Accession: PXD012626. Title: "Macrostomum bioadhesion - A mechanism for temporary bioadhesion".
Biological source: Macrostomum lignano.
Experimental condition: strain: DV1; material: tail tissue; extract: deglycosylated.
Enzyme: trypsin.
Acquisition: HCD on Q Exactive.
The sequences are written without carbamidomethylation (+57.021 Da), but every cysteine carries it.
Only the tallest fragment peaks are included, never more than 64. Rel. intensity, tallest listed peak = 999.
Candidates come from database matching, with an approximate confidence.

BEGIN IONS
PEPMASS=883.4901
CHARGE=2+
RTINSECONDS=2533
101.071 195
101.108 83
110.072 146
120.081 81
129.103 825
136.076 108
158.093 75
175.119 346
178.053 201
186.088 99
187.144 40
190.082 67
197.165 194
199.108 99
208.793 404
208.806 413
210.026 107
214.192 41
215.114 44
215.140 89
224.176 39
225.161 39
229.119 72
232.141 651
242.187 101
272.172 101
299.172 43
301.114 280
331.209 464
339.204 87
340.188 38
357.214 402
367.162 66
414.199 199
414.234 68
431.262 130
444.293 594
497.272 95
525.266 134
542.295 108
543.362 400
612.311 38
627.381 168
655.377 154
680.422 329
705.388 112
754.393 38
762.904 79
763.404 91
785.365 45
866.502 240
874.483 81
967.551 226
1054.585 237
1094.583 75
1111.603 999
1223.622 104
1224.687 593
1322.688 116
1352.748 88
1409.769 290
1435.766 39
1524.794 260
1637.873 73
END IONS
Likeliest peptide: KLDGQLGSTWHVIVGR
Conf.: 99%
Alternative assignments: none close
Formula: C79H128N24O22
Precursor mass error: +1.2 ppm
Matched intensity: 75%
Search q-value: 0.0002
Peak assignments: 101.071 imm. Q | 101.108 a1 | 110.072 imm. H | 158.093 y1-NH3 | 175.119 y1 | 186.088 int(GQ) | 214.192 a2 | 215.114 y2-NH3 | 224.176 b2-H2O | 225.161 b2-NH3 | 229.119 int(LD) | 232.141 y2 | 242.187 b2 | 299.172 int(GQL) | 301.114 int(DGQ) | 331.209 y3 | 339.204 b3-H2O | 340.188 b3-NH3 | 357.214 b3 | 414.199 int(LDGQ) | 414.234 b4 | 444.293 y4 | 525.266 b5-NH3 | 542.295 b5 | 543.362 y5 | 612.311 b11++ | 627.381 a6 | 655.377 b6 | 680.422 y6 | 705.388 y13++ | 754.393 y14-NH3++ | 762.904 y14++ | 763.404 y14++ isotope | 866.502 y7 | 874.483 precursor-H2O++ | 967.551 y8 | 1054.585 y9 | 1094.583 y10-NH3 | 1111.603 y10 | 1223.622 b11 | 1224.687 y11 | 1322.688 b12 | 1352.748 y12 | 1409.769 y13 | 1435.766 b13 | 1524.794 y14 | 1637.873 y15